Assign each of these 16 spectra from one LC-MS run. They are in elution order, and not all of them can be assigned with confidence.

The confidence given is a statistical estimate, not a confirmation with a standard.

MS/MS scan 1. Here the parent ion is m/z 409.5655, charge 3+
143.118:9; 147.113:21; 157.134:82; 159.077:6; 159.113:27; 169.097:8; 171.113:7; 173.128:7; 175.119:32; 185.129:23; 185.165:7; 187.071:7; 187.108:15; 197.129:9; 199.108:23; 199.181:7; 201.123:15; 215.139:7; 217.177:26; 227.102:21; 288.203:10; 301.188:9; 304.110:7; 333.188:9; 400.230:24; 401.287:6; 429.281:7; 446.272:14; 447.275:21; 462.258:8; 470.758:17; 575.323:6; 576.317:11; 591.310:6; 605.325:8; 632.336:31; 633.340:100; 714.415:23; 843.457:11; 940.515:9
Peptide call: VSVPEADVKGPK picked at isotope +1
How sure: 99%
Annotated peaks:
ion	m/z
y1	147.113
a2	159.113
b2-18	169.097
b2	187.108
y3	301.188
y4	429.281
y9^2+	470.758
y7	714.415
y8	843.457
y9	940.515

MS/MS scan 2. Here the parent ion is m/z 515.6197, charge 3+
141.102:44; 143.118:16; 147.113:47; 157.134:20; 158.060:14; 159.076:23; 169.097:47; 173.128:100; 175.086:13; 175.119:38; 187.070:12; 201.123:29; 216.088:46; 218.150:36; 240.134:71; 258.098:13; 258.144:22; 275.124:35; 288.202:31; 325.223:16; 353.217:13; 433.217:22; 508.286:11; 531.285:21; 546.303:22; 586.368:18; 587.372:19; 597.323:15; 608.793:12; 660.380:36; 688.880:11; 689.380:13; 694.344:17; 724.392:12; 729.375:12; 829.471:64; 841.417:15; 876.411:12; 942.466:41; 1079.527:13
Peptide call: PAALPSSRGEYVVAK
How sure: 85%
Annotated peaks:
ion	m/z
a2	141.102
y1	147.113
b2	169.097
y2-17	201.123
y2	218.150
b3	240.134
a4	325.223
b4	353.217
y13^2+	688.880
y13^2+ isotope	689.380
y14^2+	724.392

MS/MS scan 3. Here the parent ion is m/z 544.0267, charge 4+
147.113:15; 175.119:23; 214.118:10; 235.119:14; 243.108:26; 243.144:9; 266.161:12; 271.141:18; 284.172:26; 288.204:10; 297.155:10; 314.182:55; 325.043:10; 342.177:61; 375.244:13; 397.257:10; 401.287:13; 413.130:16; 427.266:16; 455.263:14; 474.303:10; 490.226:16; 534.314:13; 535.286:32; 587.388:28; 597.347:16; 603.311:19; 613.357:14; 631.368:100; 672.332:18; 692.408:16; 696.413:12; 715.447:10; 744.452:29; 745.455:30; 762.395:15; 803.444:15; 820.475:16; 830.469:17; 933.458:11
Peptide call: ERVYTGNENDGQIVATIHR picked at isotope +1
How sure: 60%
Annotated peaks:
ion	m/z
y1	175.119
y5	597.347
y11-18^2+	603.311
y6	696.413
y14^2+	762.395

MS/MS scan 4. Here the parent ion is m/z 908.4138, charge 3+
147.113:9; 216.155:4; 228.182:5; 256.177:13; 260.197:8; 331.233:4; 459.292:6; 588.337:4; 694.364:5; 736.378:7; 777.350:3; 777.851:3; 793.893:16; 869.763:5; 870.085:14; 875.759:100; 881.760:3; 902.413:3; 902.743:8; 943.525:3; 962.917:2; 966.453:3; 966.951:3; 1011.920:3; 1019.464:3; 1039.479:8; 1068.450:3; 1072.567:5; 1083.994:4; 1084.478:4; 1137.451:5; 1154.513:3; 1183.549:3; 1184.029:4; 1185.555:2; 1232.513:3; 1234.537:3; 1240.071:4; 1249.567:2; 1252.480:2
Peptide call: RVPSQGS[+79.9663]TEDDRQDENQIEQALK
How sure: 55%
Alternatives: RVPS[+79.9663]QGSTEDDRQDENQIEQALK (confidence 40%)
Too few site-determining ions to place the modification firmly.
Annotated peaks, assuming the first:
ion	m/z
y1	147.113
a2	228.182
b2	256.177
y2	260.197
y3	331.233
y4	459.292
y5	588.337
b7-98	694.364
y12^2+	736.378
b14-98^2+	777.350
b14-98^2+ isotope	777.851
y13^2+	793.893
parent-98^3+	875.759
parent-18^3+	902.413
parent-17^3+	902.743
y8	943.525
b17-98^2+	962.917
y16^2+	966.453
y16^2+ isotope	966.951
b17^2+	1011.920
b18-98^2+	1019.464
b10-98	1039.479
b18^2+	1068.450
y9	1072.567
b19-98^2+	1083.994
b10	1137.451
b11-98	1154.513
b21-98^2+	1183.549
y21-98^2+	1185.555
b21^2+	1232.513
y21^2+	1234.537
b22-98^2+	1240.071
b11	1252.480

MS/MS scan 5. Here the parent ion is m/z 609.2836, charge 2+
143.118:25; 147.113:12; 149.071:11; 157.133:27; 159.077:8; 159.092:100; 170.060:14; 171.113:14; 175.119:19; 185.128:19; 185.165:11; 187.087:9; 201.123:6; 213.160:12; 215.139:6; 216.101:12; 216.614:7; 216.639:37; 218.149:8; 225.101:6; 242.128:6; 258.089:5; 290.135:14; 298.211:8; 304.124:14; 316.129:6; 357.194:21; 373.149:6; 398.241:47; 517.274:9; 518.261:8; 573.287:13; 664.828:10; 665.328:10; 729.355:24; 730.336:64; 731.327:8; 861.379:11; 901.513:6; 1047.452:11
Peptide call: AVWMPDVEN[+0.9840]R
How sure: 90%
Annotated peaks:
ion	m/z
a2	143.118
immonium W	159.092
b2	171.113
y1	175.119
b3	357.194
y4	518.261
y6	730.336
y7	861.379
y8	1047.452

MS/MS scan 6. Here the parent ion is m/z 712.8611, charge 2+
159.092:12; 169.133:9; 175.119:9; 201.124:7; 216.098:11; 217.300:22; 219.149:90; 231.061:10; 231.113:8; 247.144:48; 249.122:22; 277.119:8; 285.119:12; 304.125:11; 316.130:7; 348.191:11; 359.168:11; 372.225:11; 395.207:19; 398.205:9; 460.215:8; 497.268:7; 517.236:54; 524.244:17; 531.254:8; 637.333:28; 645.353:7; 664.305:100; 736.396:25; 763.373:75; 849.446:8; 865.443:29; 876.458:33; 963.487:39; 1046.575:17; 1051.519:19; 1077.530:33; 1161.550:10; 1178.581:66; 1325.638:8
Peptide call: VFTNSLVFGTSD[-18.0106]R
How sure: 40%
Alternatives: VFTNSLVFGTS[-18.0106]DR (confidence 40%); VFTNSLVFGT[-18.0106]SDR (confidence 5%)
Too few site-determining ions to place the modification firmly.
Annotated peaks, assuming the first:
ion	m/z
y1	175.119
internal SL	201.124
internal TN	216.098
a2	219.149
internal FT-18	231.113
b2	247.144
internal FT	249.122
b3	348.191
y3	359.168
y4	460.215
y5	517.236
b5-18	531.254
y6	664.305
y7	763.373
y8	876.458
y9	963.487
y10	1077.530
y11-17	1161.550
y11	1178.581
y12	1325.638

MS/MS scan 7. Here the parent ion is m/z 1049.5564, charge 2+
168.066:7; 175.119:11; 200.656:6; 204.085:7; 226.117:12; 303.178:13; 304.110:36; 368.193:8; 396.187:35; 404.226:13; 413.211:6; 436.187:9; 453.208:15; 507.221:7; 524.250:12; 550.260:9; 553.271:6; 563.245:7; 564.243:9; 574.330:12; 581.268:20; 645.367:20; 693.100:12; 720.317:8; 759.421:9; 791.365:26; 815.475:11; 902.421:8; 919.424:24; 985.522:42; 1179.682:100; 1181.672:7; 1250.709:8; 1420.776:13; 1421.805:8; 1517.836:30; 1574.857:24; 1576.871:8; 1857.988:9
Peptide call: GAP[+15.9949]GPQGPP[+15.9949]GAPGPLGIAGLTGAR
How sure: 60%
Alternatives: GAPGP[+15.9949]QGPP[+15.9949]GAPGPLGIAGLTGAR (confidence 10%)
Too few site-determining ions to place the modification firmly.
Annotated peaks, assuming the first:
ion	m/z
y1	175.119
internal PQ	226.117
y3	303.178
a5	368.193
b5	396.187
y4	404.226
internal P[+15.9949]GPQG	453.208
b6-17	507.221
b6	524.250
internal P[+15.9949]GPQGP	550.260
a7	553.271
b7-17	564.243
y6	574.330
b7	581.268
y7	645.367
y17^2+	759.421
b9	791.365
y9	815.475
b11	919.424
y22^2+	985.522
y13	1179.682
y14	1250.709
y16	1420.776
y17	1517.836
y18	1574.857

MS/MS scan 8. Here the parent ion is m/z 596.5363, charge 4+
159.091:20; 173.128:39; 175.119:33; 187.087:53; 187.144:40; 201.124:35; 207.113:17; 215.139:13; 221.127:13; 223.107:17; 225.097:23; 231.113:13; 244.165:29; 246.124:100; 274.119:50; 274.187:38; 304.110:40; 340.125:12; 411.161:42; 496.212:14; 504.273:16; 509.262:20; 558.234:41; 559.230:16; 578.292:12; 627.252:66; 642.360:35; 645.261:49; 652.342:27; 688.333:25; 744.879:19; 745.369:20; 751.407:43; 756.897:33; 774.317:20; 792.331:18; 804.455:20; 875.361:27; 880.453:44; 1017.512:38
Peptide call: HSDAFSFTLSDGVHEVTQTFR picked at isotope +2
How sure: 99%
Annotated peaks:
ion	m/z
internal LS-28	173.128
y1	175.119
internal TL-28	187.144
internal LS	201.124
internal TL	215.139
b2	225.097
b3	340.125
b4	411.161
y8^2+	509.262
b5	558.234
y10-18^2+	578.292
b6-18	627.252
b6	645.261
y5	652.342
y12^2+	688.333
y13^2+	744.879
y6	751.407
b7-18	774.317
b7	792.331
b8-18	875.361
y7	880.453
y8	1017.512

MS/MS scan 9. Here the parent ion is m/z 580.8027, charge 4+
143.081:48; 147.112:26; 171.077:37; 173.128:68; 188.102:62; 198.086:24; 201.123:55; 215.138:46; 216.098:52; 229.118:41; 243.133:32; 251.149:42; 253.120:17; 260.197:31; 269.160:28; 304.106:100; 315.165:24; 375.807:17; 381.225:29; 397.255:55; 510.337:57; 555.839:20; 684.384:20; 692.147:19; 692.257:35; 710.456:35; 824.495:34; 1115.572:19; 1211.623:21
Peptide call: NTVEIFKFEEEENSLLHLK picked at isotope +1
How sure: 99%
Annotated peaks:
ion	m/z
y1	147.112
a2	188.102
b2-18	198.086
b2	216.098
y2	260.197
b3	315.165
y3	397.255
y4	510.337
y6	710.456
y7	824.495
y10	1211.623

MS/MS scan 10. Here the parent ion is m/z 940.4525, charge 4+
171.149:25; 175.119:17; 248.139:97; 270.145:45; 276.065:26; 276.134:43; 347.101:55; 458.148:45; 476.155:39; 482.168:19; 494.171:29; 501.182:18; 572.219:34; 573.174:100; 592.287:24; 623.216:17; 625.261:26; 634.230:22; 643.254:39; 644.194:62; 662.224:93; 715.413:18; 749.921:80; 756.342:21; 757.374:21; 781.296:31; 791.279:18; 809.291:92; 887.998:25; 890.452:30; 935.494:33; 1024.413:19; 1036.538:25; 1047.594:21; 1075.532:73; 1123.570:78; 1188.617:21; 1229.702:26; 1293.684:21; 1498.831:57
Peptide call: VVPENLGLQEGTHELC[+57.0215]YN[+0.9840]TAC[+57.0215]ALIGQGQLSQAMR
How sure: 25%
Alternatives: VVPEN[+0.9840]LGLQEGTHELC[+57.0215]YNTAC[+57.0215]ALIGQGQLSQAMR (confidence 25%); VVPENLGLQ[+0.9840]EGTHELC[+57.0215]YNTAC[+57.0215]ALIGQGQLSQAMR (confidence 5%)
Annotated peaks, assuming the first:
ion	m/z
a2	171.149
y1	175.119
y5	592.287
y8	890.452
y10	1075.532
y11	1188.617

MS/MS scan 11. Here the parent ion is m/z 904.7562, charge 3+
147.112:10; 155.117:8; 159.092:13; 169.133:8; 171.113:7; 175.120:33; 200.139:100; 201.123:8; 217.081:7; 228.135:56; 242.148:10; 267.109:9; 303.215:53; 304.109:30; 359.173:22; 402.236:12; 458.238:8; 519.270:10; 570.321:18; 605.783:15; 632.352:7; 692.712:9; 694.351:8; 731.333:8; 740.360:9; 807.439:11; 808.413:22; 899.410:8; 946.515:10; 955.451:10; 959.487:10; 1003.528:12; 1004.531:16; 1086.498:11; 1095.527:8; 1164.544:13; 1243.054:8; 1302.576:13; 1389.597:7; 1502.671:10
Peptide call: [+57.0215]-AVMVSHYIHDLSSEMFNEFDKR
How sure: 70%
Annotated peaks:
ion	m/z
y1	175.120
a2	200.139
internal LS	201.123
internal SE	217.081
b2	228.135
y2	303.215
internal SSE	304.109
b3	359.173
b4	458.238
b10^2+	605.783
y5	694.351
b13-18^2+	740.360
y7	955.451
y8	1086.498
b9	1095.527
y20^2+	1243.054
y10	1302.576
y11	1389.597
y12	1502.671

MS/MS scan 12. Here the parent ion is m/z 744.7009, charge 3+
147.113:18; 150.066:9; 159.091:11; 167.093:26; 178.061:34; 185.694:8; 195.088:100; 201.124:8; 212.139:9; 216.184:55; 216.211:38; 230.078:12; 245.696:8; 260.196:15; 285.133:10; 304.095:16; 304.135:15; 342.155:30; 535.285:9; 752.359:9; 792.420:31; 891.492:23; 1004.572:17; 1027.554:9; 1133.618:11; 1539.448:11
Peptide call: GHFQNTEFHELVSAVGSMLK picked at isotope +1
How sure: 85%
Annotated peaks:
ion	m/z
y1	147.113
a2	167.093
b2	195.088
y2	260.196
internal HF	285.133
b3	342.155
y5	535.285
y8	792.420
y9	891.492
y10	1004.572
y11	1133.618

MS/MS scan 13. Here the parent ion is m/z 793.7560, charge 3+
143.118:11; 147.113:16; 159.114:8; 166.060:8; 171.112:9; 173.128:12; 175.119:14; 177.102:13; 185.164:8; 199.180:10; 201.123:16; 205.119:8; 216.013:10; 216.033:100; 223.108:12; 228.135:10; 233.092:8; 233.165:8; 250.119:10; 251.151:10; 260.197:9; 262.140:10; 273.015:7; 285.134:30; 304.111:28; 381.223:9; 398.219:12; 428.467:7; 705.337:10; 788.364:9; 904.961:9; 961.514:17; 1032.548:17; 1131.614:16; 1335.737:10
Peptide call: FHLGSYTIQSIVAGSTHLFATK picked at isotope +1
How sure: 90%
Annotated peaks:
ion	m/z
y1	147.113
internal VAG	228.135
b2	285.134
b3	398.219
b6	705.337
b7-18	788.364
y9	961.514
y10	1032.548
y11	1131.614

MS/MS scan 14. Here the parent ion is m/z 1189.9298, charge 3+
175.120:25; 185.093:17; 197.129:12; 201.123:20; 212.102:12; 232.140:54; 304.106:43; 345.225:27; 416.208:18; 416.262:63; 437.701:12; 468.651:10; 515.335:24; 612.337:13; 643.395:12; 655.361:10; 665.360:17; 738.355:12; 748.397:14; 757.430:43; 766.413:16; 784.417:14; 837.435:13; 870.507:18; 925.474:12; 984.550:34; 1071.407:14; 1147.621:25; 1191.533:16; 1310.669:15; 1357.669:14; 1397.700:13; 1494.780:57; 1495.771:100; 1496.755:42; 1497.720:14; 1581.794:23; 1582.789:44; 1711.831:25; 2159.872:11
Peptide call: VSQTPVATASGPNFSLADLESPSYYNINQVALGR picked at isotope +1
How sure: 98%
Annotated peaks:
ion	m/z
y1	175.120
internal SP	185.093
internal PV	197.129
internal SL	201.123
internal PN	212.102
y2	232.140
y3	345.225
b4	416.208
y4	416.262
y5	515.335
b6	612.337
y6	643.395
b7-18	665.360
y7	757.430
b8-18	766.413
b8	784.417
b9-18	837.435
y8	870.507
b10-17	925.474
y9	984.550
y10	1147.621
y11	1310.669
b14	1357.669
y12	1397.700
y13	1494.780
y13 isotope	1495.771
y14	1581.794
y14 isotope	1582.789

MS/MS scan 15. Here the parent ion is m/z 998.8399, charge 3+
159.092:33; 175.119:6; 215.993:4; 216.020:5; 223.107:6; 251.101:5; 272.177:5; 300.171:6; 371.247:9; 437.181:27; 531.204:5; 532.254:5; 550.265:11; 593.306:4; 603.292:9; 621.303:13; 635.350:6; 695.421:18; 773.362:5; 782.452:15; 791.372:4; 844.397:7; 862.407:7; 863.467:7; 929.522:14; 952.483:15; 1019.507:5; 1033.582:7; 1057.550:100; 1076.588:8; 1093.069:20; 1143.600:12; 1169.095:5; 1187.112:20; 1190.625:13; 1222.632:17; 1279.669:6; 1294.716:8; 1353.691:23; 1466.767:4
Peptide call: SYWLASTAPLPMTPLSEDEIRPYISR picked at isotope +1
How sure: 90%
Annotated peaks:
ion	m/z
immonium W	159.092
y1	175.119
a2	223.107
b2	251.101
internal WL-28	272.177
internal WL	300.171
b3	437.181
b4-18	532.254
b4	550.265
a5	593.306
b5-18	603.292
b5	621.303
y5	635.350
b7-18	791.372
b8-18	862.407
y16^2+	952.483
y8	1033.582
y18^2+	1057.550
y19^2+	1093.069
y20^2+	1143.600
y21^2+	1187.112
y22^2+	1222.632

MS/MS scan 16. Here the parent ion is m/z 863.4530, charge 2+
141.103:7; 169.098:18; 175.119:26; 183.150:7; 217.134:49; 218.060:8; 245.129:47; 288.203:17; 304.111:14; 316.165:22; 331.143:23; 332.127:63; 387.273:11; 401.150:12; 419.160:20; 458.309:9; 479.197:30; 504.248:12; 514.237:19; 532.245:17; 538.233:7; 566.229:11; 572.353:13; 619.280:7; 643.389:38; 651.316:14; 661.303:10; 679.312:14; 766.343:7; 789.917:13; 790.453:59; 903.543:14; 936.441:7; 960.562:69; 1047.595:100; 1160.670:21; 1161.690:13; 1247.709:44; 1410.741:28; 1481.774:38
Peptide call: FPAM[+31.9898]SLSGLFANAVLR
How sure: 90%
Annotated peaks:
ion	m/z
internal PA-28	141.103
internal PA	169.098
y1	175.119
a2	217.134
b2	245.129
y2	288.203
b3	316.165
internal PAM[+31.9898]	332.127
y3	387.273
internal PAM[+31.9898]S	419.160
y4	458.309
b4	479.197
internal PAM[+31.9898]SL	532.245
a5	538.233
b5	566.229
y5	572.353
internal PAM[+31.9898]SLS	619.280
y6	643.389
a6	651.316
b6-18	661.303
b6	679.312
b7	766.343
y15^2+	789.917
y7	790.453
y8	903.543
b9	936.441
y9	960.562
y10	1047.595
y11	1160.670
y12	1247.709
y13	1410.741
y14	1481.774

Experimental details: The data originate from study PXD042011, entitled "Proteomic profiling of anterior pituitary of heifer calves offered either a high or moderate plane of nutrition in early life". Sample from Bos taurus. The study asks how an enhanced plane of nutrition in early life affects the anterior pituitary proteome of heifer calves. Calves were fed a high or moderate plane of nutrition from 3 to 21 weeks of age. Anterior pituitary tissue was then harvested for label-free proteomics. Sample conditions: material: anterior pituitary; time: 21 weeks of age. Proteolytic enzyme: trypsin. MS instrument: Q Exactive HF | fragmentation: HCD.